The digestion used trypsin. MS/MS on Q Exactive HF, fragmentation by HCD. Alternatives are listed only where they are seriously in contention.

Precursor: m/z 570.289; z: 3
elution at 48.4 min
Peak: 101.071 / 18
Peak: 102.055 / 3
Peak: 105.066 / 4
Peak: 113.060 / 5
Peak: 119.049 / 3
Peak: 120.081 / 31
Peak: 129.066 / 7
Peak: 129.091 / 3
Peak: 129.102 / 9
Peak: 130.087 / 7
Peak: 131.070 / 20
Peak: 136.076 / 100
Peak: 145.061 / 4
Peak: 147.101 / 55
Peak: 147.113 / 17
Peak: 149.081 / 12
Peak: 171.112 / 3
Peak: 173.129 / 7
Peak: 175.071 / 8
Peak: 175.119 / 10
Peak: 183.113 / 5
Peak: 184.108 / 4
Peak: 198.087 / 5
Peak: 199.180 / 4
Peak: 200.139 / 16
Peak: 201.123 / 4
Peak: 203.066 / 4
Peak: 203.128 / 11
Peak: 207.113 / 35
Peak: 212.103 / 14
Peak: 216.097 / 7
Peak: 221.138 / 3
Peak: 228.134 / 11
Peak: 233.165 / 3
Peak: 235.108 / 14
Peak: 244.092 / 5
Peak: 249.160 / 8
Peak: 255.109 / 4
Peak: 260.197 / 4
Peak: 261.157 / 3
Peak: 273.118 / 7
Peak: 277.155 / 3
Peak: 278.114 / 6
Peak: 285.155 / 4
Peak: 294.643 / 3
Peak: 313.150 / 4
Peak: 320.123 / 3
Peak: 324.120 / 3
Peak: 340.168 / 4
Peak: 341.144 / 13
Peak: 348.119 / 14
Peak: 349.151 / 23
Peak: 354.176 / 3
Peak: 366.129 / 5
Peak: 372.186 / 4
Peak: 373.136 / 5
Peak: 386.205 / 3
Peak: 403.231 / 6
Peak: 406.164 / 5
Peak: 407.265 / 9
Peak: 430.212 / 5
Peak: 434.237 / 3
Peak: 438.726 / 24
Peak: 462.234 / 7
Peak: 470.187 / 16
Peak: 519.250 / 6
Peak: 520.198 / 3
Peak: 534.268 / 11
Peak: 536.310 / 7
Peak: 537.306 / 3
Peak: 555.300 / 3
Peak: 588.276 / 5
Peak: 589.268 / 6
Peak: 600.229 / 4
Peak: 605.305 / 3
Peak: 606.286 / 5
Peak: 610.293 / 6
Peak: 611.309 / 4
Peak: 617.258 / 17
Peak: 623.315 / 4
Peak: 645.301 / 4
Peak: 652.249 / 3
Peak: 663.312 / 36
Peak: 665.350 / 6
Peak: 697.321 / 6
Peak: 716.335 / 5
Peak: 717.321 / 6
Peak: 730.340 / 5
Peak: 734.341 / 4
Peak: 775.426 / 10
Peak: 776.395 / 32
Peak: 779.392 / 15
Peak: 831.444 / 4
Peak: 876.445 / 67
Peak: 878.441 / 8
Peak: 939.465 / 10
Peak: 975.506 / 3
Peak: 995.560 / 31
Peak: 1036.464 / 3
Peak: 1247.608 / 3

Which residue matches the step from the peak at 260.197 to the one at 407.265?
The spacing of 147.068 matches phenylalanine (F), whose residue mass is 147.068.

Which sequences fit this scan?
{"AYNLGSQVPNEEFIK": 0.99}

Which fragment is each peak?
{"immonium Q": 101.071, "immonium E": 102.055, "immonium F": 120.081, "y1-H2O": 129.102, "y1-NH3": 130.087, "immonium Y": 136.076, "internal-GS": 145.061, "y1": 147.113, "internal-LG": 171.112, "internal-PN-CO": 184.108, "internal-SQ-H2O": 198.087, "internal-NL-CO": 200.139, "a2": 207.113, "internal-PN": 212.103, "internal-SQ": 216.097, "internal-NL": 228.134, "internal-FI-CO": 233.165, "b2": 235.108, "internal-NE": 244.092, "internal-GSQ-H2O": 255.109, "y2": 260.197, "internal-FI": 261.157, "internal-GSQ": 273.118, "internal-YN": 278.114, "internal-NLG": 285.155, "internal-PNE": 341.144, "b3": 349.151, "internal-NLGS": 372.186, "internal-NEE": 373.136, "internal-LGSQ": 386.205, "internal-EEF": 406.164, "y3": 407.265, "y7-NH3++": 430.212, "a4": 434.237, "y7++": 438.726, "b4": 462.234, "internal-PNEE": 470.187, "b5": 519.250, "y4": 536.310, "b6-H2O": 588.276, "b6-NH3": 589.268, "b6": 606.286, "internal-PNEEF": 617.258, "y5": 665.350, "b7-H2O": 716.335, "b7-NH3": 717.321, "internal-PNEEFI": 730.340, "b7": 734.341, "y6": 779.392, "y7": 876.445, "y8": 975.506}
Likely interfering peptide: DSYLEMVER, 2+, precursor 571.26. Ions: y1 175.119, b2 203.066, b3 366.129, y3 403.231, y4 534.268, y5 663.312, y6 776.395, y7 939.465